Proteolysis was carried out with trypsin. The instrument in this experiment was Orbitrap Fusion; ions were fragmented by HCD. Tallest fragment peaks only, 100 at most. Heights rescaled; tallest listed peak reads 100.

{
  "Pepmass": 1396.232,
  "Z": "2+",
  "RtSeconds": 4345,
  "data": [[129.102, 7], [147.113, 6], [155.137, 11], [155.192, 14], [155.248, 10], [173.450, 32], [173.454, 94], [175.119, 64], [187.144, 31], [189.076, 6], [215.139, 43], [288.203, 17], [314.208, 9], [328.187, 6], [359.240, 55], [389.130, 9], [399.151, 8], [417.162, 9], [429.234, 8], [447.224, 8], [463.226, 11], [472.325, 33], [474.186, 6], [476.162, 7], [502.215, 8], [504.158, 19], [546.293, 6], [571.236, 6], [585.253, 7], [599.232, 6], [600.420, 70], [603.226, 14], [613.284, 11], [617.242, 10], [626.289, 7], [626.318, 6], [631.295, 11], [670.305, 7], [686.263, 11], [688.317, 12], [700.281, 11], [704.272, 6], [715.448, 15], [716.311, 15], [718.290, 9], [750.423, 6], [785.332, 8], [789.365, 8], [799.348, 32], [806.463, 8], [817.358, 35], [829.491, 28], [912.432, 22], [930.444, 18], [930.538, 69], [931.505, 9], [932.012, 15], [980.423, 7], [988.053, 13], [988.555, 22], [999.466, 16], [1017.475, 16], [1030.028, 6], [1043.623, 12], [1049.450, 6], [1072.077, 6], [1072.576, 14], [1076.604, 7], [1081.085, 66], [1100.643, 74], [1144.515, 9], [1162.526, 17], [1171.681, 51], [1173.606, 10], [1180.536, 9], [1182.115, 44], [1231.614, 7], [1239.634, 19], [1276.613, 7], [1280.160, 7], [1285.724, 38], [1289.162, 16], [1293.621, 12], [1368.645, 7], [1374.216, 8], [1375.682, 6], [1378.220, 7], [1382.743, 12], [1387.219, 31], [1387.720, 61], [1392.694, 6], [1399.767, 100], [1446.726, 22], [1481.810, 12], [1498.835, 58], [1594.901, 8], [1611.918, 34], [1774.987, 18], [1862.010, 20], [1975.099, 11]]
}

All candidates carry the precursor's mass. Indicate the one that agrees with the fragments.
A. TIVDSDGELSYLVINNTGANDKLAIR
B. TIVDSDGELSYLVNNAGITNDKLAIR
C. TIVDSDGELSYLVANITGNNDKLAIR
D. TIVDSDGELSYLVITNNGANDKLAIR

Result: B, TIVDSDGELSYLVNNAGITNDKLAIR. Count of matched b and y ions: 31 for A, 36 for B, 31 for C and 31 for D.

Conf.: 0.99
Ion assignments:
y_1	175.119
a_2	187.144
b_2	215.139
y_2	288.203
b_3	314.208
int. IVD	328.187
y_3	359.240
int. SDGE	389.130
int. VDSD	417.162
b_4	429.234
y_4	472.325
y_5	600.420
b_6-H2O	613.284
b_6	631.295
b_7-H2O	670.305
b_7	688.317
y_6	715.448
a_8	789.365
b_8-H2O	799.348
y_15++	806.463
b_8	817.358
y_7	829.491
b_9-H2O	912.432
b_9	930.444
y_8	930.538
y_17++	931.505
y_17++ iso1	932.012
y_18++	988.053
y_18++ iso1	988.555
b_10-H2O	999.466
b_10	1017.475
y_9	1043.623
y_20-H2O++	1072.077
y_20-NH3++	1072.576
y_20++	1081.085
y_10	1100.643
b_11-H2O	1162.526
y_11	1171.681
y_22-NH3++	1173.606
b_11	1180.536
y_22++	1182.115
y_23++	1239.634
y_24-H2O++	1280.160
y_12	1285.724
y_24++	1289.162
b_12	1293.621
y_13-NH3	1382.743
parent-H2O++	1387.219
parent-NH3++	1387.720
b_13	1392.694
y_13	1399.767
y_14-NH3	1481.810
y_14	1498.835
y_15-NH3	1594.901
y_15	1611.918
y_16	1774.987
y_17	1862.010
y_18	1975.099